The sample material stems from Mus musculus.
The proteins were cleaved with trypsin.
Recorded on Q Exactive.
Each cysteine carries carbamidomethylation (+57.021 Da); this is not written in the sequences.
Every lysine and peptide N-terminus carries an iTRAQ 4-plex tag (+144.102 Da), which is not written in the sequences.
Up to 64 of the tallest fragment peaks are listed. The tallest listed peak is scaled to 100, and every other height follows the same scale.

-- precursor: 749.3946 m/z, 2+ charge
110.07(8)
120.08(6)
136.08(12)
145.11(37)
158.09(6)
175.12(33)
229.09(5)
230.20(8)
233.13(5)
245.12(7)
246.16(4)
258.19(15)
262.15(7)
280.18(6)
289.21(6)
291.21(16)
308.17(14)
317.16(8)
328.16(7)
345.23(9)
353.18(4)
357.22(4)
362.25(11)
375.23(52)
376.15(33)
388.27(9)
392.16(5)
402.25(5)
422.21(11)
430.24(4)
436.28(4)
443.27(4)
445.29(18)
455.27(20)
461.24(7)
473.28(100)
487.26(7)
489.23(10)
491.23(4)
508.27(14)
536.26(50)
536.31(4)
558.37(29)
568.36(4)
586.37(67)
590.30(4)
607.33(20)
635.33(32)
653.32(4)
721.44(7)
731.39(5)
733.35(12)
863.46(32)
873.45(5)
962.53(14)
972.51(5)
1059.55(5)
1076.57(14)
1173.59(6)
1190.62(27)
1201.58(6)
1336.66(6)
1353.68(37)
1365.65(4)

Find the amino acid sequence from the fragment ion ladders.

The precursor is at m/z 749.3946, its charge is 2+, and its neutral mass is 1496.775 Da.

The y series goes from the C-terminus, and its starting value is water plus a proton (19.018):
y1 175.12: +156.10 = R
y2 262.15: +87.03 = S
y3 375.23: +113.08 = L/I
y5 653.32: +278.09 = a gap that fits D + Y, or F + M, or M + M(+15.99) (order open)
y7 863.46: +210.14 = a gap that fits L/I + P (order open)
y8 962.53: +99.07 = V
y9 1076.57: +114.04 = N
y10 1190.62: +114.05 = N
From the final y ion to the whole peptide (MH+): 307.16 = Y with the terminal +144.10

b ions: N-terminus first, starting mass one proton (1.007):
b1 308.17: +307.16 = Y with the terminal +144.10
b2 422.21: +114.04 = N
b3 536.26: +114.05 = N
b4 635.33: +99.07 = V

Putting the steps together: YNNV{210.14}{278.09}LSR. This is not a full sequence. I and L are not distinguished.

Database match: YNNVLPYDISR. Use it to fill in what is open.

The gap of 210.14 is LP, calculated 210.137.
The gap of 278.09 is YD, calculated 278.090.
Total: 1496.775 Da calculated, 1496.775 Da from the precursor.

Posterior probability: 0.99
Identified fragments: 136.08 is Imm-Y, 145.11 is tag ion, 158.09 is y1-17, 175.12 is y1, 245.12 is y2-17, 262.15 is y2, 280.18 is a1, 308.17 is b1, 328.16 is NNV internal, 357.22 is y3-18, 375.23 is y3, 376.15 is PYD internal, 422.21 is b2, 489.23 is LPYD internal, 508.27 is a3, 536.26 is b3, 607.33 is a4, 635.33 is b4, 653.32 is y5, 731.39 is b5-17, 733.35 is y6-17, 863.46 is y7, 962.53 is y8, 1059.55 is y9-17, 1076.57 is y9, 1173.59 is y10-17, 1190.62 is y10